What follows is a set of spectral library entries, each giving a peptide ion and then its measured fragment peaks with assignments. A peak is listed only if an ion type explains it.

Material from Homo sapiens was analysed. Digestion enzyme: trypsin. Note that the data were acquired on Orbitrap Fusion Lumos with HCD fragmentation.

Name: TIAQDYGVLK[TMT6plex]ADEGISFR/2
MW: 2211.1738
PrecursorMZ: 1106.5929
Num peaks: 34
175.118 15 y1
187.143 45 a2
215.139 23 b2
230.169 26 cleaved tag
244.093 5 int. QD
286.175 9 b3
305.159 6 y2-NH3
315.130 14 int. AQD
392.189 5 y3-NH3
529.266 5 b5
579.325 32 y5
626.349 9 y9^2
682.888 13 y10^2
690.353 7 y6-H2O
708.367 91 y6
732.426 7 y11^2
749.345 5 b7
760.935 15 y12^2
823.392 8 y7
842.466 100 y13^2
894.434 31 y8
899.978 16 y14^2
955.492 8 y15-NH3^2
964.011 19 y15^2
999.527 58 y16^2
1056.055 9 y17^2
1097.580 16 parent-H2O^2
1251.695 18 y9
1318.753 11 b10
1364.775 21 y10
1463.854 6 y11
1504.816 21 b12
1520.853 16 y12
1683.919 13 y13
Estimated confidence: 0.99

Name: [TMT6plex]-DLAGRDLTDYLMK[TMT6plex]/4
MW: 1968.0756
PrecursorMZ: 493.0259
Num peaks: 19
136.075 13 imm. Y
230.169 4 cleaved tag
254.162 1 y2^2
345.198 2 b1
376.276 25 y1
429.238 4 b6^2
458.282 1 b2
485.781 1 b7^2
507.316 38 y2
527.298 2 b8-H2O^2
536.304 2 b8^2
584.811 3 b9-H2O^2
593.817 100 b9^2
620.399 4 y3
666.344 1 b10-H2O^2
675.348 21 b10^2
731.890 3 b11^2
840.440 2 b6-NH3
1186.622 1 b9
Estimated confidence: 0.99

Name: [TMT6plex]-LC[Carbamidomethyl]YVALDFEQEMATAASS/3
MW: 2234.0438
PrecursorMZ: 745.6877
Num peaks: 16
120.080 94 imm. F
136.075 39 imm. Y
193.081 14 y2
230.170 93 cleaved tag
300.156 18 int. ALD
343.255 17 b1
503.285 54 b2
638.355 24 a3
666.348 93 b3
737.423 13 a4
765.415 89 b4
836.453 100 b5
949.533 31 b6
1064.561 90 b7
1211.639 16 b8
1340.672 18 b9
Estimated confidence: 0.99